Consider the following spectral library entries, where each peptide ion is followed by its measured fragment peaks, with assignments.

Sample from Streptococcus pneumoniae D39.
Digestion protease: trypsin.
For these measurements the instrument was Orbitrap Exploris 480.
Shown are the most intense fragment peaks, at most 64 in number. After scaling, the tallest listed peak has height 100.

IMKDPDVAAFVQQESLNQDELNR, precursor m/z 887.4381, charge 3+
```
1473.702,22 [y12]
1456.675,19 [y12-NH3]
1439.622,11
1345.636,34 [y11]
1328.610,20 [y11-NH3]
1217.573,41 [y10]
1200.573,15
1187.611,25 [b11]
1145.556,14
1143.570,12
1107.547,13
1103.526,15
1088.540,100 [b10]
1087.028,25 [y19²⁺]
1086.533,15
1071.509,13 [b10-NH3]
1056.490,10 [b19-H2O²⁺]
1046.494,14
1038.474,12
1002.492,11
1001.501,27 [y8]
991.492,13
982.474,17
943.486,15
941.471,31 [b9]
930.479,19
918.452,14
878.938,11
871.415,12
870.431,20 [b8]
864.430,13
851.625,11
833.579,12
828.402,10
817.405,12
799.394,11 [b7]
774.374,23 [y6]
756.370,11 [y6-H2O]
740.333,14
730.366,12
728.854,12
728.343,10 [y12-H2O²⁺]
711.328,10
646.314,24 [y5]
618.324,14
554.279,12
544.777,10 [b10²⁺]
531.289,25 [y4]
504.744,11
495.742,15
487.252,55
471.241,13 [b9²⁺]
470.222,9
427.188,10
402.244,17 [y3]
383.196,10
327.129,12
289.162,12 [y2]
258.109,11 [int(QE)]
252.108,10
227.399,25
226.155,11
197.130,10
183.149,19
```
Conf.: 0.98